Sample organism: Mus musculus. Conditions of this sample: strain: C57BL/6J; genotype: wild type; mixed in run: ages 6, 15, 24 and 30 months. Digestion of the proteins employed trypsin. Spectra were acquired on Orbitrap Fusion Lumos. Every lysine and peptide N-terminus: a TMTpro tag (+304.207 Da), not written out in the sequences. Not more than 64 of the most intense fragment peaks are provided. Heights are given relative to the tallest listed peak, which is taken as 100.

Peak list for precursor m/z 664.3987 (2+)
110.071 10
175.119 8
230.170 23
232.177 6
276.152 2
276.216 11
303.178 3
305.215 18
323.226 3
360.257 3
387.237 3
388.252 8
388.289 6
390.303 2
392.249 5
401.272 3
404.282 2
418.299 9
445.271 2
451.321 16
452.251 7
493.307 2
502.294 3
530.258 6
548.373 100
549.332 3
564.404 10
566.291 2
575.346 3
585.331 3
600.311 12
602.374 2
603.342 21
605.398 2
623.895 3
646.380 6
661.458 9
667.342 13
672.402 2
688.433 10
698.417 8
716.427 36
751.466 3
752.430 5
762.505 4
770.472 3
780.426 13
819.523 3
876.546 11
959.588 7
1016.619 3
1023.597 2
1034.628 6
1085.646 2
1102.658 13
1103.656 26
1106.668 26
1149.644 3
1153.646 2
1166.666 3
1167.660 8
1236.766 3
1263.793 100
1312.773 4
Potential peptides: {"M[Oxidation]GGTLPK": 0.99}
Monoisotopic mass: 1326.7827 Da; Precursor error: +0.1 ppm; Cleavages seen: 6 of 6; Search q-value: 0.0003; Species: Mus musculus; Order not shown by the fragments: none
Peak labels: y1 +K = 451.321, y2 +P = 548.373, y3 +L = 661.458, y4 +T = 762.505, y5 +G = 819.523, y6 +G = 876.546, b1 +M[Oxidation] = 452.251, b3 +GG = 566.291, b4 +T = 667.342, b5 +L = 780.426, b2-CH4SO = 445.271, b3-CH4SO = 502.294, b4-CH4SO = 603.342, b5-CH4SO = 716.427, a5 = 752.430, whole tag = 305.215